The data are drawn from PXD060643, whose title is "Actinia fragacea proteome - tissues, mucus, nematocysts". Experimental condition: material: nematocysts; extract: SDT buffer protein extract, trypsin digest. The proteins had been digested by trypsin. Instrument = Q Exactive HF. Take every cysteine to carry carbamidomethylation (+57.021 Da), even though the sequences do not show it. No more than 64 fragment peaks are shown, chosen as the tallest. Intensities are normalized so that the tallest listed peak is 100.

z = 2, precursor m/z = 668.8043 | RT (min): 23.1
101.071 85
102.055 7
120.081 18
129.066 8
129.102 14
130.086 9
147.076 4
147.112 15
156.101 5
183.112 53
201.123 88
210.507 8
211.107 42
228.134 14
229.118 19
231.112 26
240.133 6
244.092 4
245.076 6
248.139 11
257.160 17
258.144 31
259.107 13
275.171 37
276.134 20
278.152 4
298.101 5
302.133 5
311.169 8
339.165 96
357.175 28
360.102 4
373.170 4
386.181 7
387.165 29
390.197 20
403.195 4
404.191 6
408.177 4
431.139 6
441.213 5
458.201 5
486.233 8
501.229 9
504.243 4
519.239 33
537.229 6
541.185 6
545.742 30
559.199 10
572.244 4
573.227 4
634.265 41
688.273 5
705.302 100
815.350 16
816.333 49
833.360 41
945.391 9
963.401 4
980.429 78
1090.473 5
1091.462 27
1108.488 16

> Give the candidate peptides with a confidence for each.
{"EVQFQADEDQK": "99%"}

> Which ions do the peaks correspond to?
{"y1": 147.112, "y2": 275.171, "y3": 390.197, "y4": 519.239, "y5": 634.265, "y6": 705.302, "y7": 833.360, "y8": 980.429, "y9": 1108.488, "b2": 229.118, "b3": 357.175, "b4": 504.243, "y1-H2O": 129.102, "y1-NH3": 130.086, "y2-H2O": 257.160, "y2-NH3": 258.144, "y3-NH3": 373.170, "y4-H2O": 501.229, "y6-NH3": 688.273, "y7-H2O": 815.350, "y7-NH3": 816.333, "y7-H2O(2+)": 408.177, "y8-NH3": 963.401, "y9-H2O": 1090.473, "y9-NH3": 1091.462, "y9-H2O(2+)": 545.742, "b2-H2O": 211.107, "b3-H2O": 339.165, "b4-H2O": 486.233, "a1": 102.055, "a2": 201.123, "internal VQ": 228.134, "internal DQ": 244.092, "internal DE": 245.076, "internal QF-CO": 248.139, "internal QF": 276.134, "internal DED": 360.102, "internal QFQ": 404.191, "internal ADED": 431.139, "immonium Q": 101.071, "immonium F": 120.081}

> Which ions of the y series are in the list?
y1, y2, y3, y4, y5, y6, y7, y8 and y9.